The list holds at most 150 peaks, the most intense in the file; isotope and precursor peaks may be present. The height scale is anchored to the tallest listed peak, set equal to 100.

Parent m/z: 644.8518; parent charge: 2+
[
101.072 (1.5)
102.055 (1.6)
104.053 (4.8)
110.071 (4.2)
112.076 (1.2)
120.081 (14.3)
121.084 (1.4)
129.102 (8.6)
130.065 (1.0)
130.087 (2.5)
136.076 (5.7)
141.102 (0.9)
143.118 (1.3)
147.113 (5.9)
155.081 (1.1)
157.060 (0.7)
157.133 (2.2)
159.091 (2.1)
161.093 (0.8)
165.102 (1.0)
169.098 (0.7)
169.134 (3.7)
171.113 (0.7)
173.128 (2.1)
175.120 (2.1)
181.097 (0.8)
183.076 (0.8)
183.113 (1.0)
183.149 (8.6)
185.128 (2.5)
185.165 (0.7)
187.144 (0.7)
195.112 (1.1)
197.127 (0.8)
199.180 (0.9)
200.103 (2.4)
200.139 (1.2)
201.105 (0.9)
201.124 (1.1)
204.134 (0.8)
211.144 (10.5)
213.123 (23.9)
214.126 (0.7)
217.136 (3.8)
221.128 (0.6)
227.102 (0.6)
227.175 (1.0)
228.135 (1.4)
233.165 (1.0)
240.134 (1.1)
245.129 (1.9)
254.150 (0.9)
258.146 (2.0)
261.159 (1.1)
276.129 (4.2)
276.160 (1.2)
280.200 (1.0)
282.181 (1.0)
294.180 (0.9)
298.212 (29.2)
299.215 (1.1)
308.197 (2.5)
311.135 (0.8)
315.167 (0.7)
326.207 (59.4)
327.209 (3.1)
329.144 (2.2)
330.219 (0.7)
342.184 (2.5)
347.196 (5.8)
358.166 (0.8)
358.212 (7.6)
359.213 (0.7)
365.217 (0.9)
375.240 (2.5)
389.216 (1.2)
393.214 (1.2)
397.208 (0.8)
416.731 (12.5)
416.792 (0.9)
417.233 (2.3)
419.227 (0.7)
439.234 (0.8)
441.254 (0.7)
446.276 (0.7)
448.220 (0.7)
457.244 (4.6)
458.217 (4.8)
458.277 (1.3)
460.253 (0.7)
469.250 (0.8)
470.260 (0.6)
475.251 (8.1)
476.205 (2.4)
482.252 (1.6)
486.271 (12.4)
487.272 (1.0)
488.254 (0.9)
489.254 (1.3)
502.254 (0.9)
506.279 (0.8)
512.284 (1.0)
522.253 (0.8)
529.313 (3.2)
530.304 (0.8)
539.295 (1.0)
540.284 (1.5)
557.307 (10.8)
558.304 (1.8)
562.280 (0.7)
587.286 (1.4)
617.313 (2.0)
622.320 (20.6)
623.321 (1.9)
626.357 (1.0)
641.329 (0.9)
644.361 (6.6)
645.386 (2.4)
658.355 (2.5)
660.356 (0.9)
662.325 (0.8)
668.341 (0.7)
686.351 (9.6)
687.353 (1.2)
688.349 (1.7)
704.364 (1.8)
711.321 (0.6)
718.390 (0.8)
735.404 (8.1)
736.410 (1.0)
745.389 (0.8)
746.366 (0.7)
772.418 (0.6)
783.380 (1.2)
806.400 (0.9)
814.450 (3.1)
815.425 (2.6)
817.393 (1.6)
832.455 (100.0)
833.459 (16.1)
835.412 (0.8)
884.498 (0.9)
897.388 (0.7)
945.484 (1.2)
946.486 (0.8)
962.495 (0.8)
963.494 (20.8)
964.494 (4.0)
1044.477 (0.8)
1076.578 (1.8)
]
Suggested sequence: (fo)-IALMPLFQAEK (fairly confident, 85%)
PTMs: formylation on the N-terminus; Formula: C60H97N13O16S; Mass error: -0.5 ppm; Explained intensity: 78%; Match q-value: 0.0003; Source protein: NADH dehydrogenase [ubiquinone] 1 alpha subcomplex subunit 13 (Ndufa13, Q9ERS2); Position in protein: 69-79
Peak annotations:
m/z 832.455: y7
m/z 326.207: b3
m/z 298.212: a3
m/z 213.123: b2
m/z 963.494: y8
m/z 622.320: y5
m/z 833.459: y7 iso1
m/z 120.081: Imm-F
m/z 416.731: y7++
m/z 486.271: internal PLFQ
m/z 557.307: internal PLFQA
m/z 211.144: internal PL
m/z 686.351: internal PLFQAE
m/z 129.102: y1-H2O
m/z 183.149: internal PL-CO
m/z 475.251: y4
m/z 735.404: y6
m/z 358.212: internal PLF
m/z 147.113: y1
m/z 347.196: y3
m/z 104.053: Imm-M
m/z 457.244: b4
m/z 964.494: y8 iso1
m/z 814.450: b7
m/z 327.209: b3 iso1
m/z 815.425: y7-NH3
m/z 130.087: y1-NH3
m/z 185.128: a2
m/z 342.184: internal LMP
m/z 308.197: b3-H2O
m/z 200.103: internal QA
m/z 417.233: y7++ iso1
m/z 329.144: internal QAE
m/z 258.146: y2-H2O
m/z 623.321: y5 iso1
m/z 1076.578: y9
m/z 102.055: Imm-E
m/z 482.252: y8++
m/z 101.072: Imm-Q
m/z 121.084: Imm-F iso1
m/z 489.254: internal MPLF
m/z 389.216: internal LFQ
m/z 687.353: internal PLFQAE iso1
m/z 945.484: y8-H2O
m/z 195.112: b2-H2O
m/z 299.215: a3 iso1
m/z 261.159: internal LF
m/z 736.410: y6 iso1
m/z 487.272: internal PLFQ iso1
m/z 233.165: internal LF-CO
m/z 201.105: internal QA iso1
m/z 439.234: b4-H2O
m/z 311.135: internal QAE-H2O
m/z 946.486: y8-H2O iso1
m/z 460.253: internal LFQA
m/z 214.126: b2 iso1
m/z 359.213: internal PLF iso1

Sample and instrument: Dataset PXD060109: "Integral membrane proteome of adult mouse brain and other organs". Sample species: Mus musculus. Sample conditions: genotype: wild type; material: heart; extract: integral membrane fraction (carbonate-extracted); time: adult. The peptides result from digestion with trypsin.